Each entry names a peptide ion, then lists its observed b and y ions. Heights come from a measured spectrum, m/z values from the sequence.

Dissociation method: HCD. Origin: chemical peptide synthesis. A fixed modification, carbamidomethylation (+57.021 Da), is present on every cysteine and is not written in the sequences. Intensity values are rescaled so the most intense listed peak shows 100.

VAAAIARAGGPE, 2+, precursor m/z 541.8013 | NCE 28
148.060 (2) = y1
171.113 (100) = b2
242.150 (79) = b3
245.113 (39) = y2
302.135 (14) = y3
313.187 (58) = b4
327.208 (17) = b7^2
359.156 (4) = y4
385.711 (18) = y8^2
421.230 (7) = y9^2
426.271 (13) = b5
430.193 (7) = y5
456.749 (12) = y10^2
492.267 (4) = y11^2
586.294 (19) = y6
653.409 (7) = b7
657.331 (92) = y7
724.446 (4) = b8
770.416 (60) = y8
781.468 (7) = b9
838.489 (13) = b10
841.453 (38) = y9
912.490 (57) = y10
983.527 (14) = y11

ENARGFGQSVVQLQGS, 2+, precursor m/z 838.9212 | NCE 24
291.130 (48) = y3
404.214 (30) = y4
471.231 (9) = b4
474.220 (33) = b9^2
523.754 (15) = b10^2
532.273 (43) = y5
573.289 (11) = b11^2
631.341 (24) = y6
637.318 (45) = b12^2
675.321 (12) = b6
693.860 (44) = b13^2
730.409 (14) = y7
757.889 (41) = b14^2
786.400 (29) = b15^2
817.441 (15) = y8
860.401 (27) = b8
947.433 (14) = b9
1046.501 (75) = b10
1145.570 (100) = b11
1273.628 (56) = b12
1386.712 (67) = b13

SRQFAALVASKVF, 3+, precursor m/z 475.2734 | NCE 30
166.086 (18) = y1
260.137 (3) = b4^2
265.155 (2) = y2
295.656 (16) = b5^2
325.697 (6) = y6^2
331.174 (9) = b6^2
372.199 (14) = b3
387.716 (6) = b7^2
393.250 (7) = y3
437.251 (3) = b8^2
480.282 (17) = y4
516.285 (2) = b10^2
519.267 (22) = b4
551.319 (36) = y5
590.305 (31) = b5
629.867 (4) = b12^2
650.387 (20) = y6
661.342 (100) = b6
763.471 (5) = y7
774.426 (52) = b7
834.508 (3) = y8
873.494 (5) = b8
1031.563 (3) = b10

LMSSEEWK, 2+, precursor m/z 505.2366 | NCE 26
147.113 (2) = y1
245.132 (15) = b2
332.164 (2) = b3
333.192 (9) = y2
448.695 (1) = y7^2
462.235 (2) = y3
591.277 (2) = y4
678.309 (7) = y5
765.341 (100) = y6
896.382 (23) = y7

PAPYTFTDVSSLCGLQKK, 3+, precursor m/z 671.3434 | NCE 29
147.113 (5) = y1
169.097 (33) = b2
275.208 (5) = y2
367.205 (3) = y6^2
403.266 (3) = y3
423.747 (2) = y7^2
429.213 (2) = b4
467.263 (3) = y8^2
510.779 (7) = y9^2
516.350 (1) = y4
530.261 (3) = b5
560.313 (5) = y10^2
573.372 (8) = y5
617.827 (4) = y11^2
668.350 (11) = y12^2
677.329 (2) = b6
733.403 (17) = y6
741.885 (17) = y13^2
778.377 (2) = b7
792.409 (57) = y14^2
846.487 (7) = y7
873.940 (29) = y15^2
893.404 (9) = b8
922.467 (100) = y16^2
933.519 (11) = y8
957.985 (12) = y17^2
992.472 (1) = b9
1020.551 (21) = y9
1119.619 (6) = y10
1234.646 (6) = y11
1335.694 (6) = y12
1482.762 (3) = y13
1583.810 (3) = y14

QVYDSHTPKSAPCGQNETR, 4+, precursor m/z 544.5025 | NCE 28
175.119 (7) = y1
228.134 (9) = b2
260.130 (3) = y4^2
276.167 (35) = y2
324.159 (5) = y5^2
352.670 (2) = y6^2
405.209 (22) = y3
437.882 (8) = b12^3
481.211 (29) = y8^2
510.233 (15) = b14^3
519.252 (100) = y4
552.919 (2) = b15^3
557.262 (19) = y15^3
595.604 (3) = y16^3
647.311 (28) = y5
649.959 (36) = y17^3
656.320 (24) = b12^2
672.820 (32) = y12^2
682.981 (3) = y18^3
704.332 (62) = y6
723.344 (14) = y13^2
764.846 (6) = b14^2
864.363 (9) = y7
928.416 (7) = b8
961.416 (11) = y8

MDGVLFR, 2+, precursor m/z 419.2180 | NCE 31
175.119 (26) = y1
247.075 (20) = b2
304.096 (15) = b3
322.187 (12) = y2
435.271 (42) = y3
534.340 (8) = y4
591.361 (100) = y5
706.388 (90) = y6